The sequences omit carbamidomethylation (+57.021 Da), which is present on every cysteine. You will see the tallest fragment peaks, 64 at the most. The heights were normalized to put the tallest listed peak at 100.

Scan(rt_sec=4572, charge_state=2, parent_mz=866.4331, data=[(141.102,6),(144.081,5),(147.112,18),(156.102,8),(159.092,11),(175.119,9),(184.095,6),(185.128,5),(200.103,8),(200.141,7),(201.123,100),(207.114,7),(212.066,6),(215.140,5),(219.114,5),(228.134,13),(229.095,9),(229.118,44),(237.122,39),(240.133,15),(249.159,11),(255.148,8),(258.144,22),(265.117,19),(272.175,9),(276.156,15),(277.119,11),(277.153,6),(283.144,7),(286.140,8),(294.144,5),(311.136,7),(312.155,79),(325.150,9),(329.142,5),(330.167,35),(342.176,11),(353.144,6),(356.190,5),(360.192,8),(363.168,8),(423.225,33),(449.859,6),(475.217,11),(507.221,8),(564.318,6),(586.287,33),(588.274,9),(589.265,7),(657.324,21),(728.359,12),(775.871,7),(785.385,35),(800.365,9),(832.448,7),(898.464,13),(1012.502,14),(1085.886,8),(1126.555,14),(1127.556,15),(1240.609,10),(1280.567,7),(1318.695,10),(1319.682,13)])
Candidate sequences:
  DITYLNNLGAAYFEK - 99%
Calculated mass: 1730.8516 Da; Intensity explained: 73%; Backbone bonds with an ion: 12 of 14; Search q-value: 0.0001; Species: Madurella mycetomatis; Precursor neutral mass: 1730.852 Da
Labelled peaks:
- y(1), 147.112
- GAA internal, 200.103
- LN-CO internal, 200.141
- a(2), 201.123
- IT internal, 215.140
- LN internal, 228.134
- NN internal, 229.095
- b(2), 229.118
- TY-CO internal, 237.122
- YL-CO internal, 249.159
- y(2)-H2O, 258.144
- TY internal, 265.117
- y(2), 276.156
- FE internal, 277.119
- YL internal, 277.153
- YF-CO internal, 283.144
- YF internal, 311.136
- b(3)-H2O, 312.155
- b(3), 330.167
- LNN internal, 342.176
- NLGA internal, 356.190
- GAAY internal, 363.168
- y(3), 423.225
- b(4)-H2O, 475.217
- y(4), 586.287
- y(5), 657.324
- y(6), 728.359
- y(7), 785.385
- y(8), 898.464
- y(9), 1012.502
- y(10), 1126.555
- y(10) M+1, 1127.556

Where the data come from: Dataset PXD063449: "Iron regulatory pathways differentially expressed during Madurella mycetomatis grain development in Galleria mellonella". Species sampled: Madurella mycetomatis. Madurella mycetomatis grain formation was studied in a Galleria mellonella larval infection model by transcriptomics. Sample details: strain: MM55; material: mycelia; treatment: iron limitation; time: 7 days; medium: iron-deplete yeast nitrogen base with glucose and glutamine, pH 6.5; extract: SDS lysate, FASP tryptic digest. Protein digestion was performed with trypsin. Measured on Q Exactive (HCD).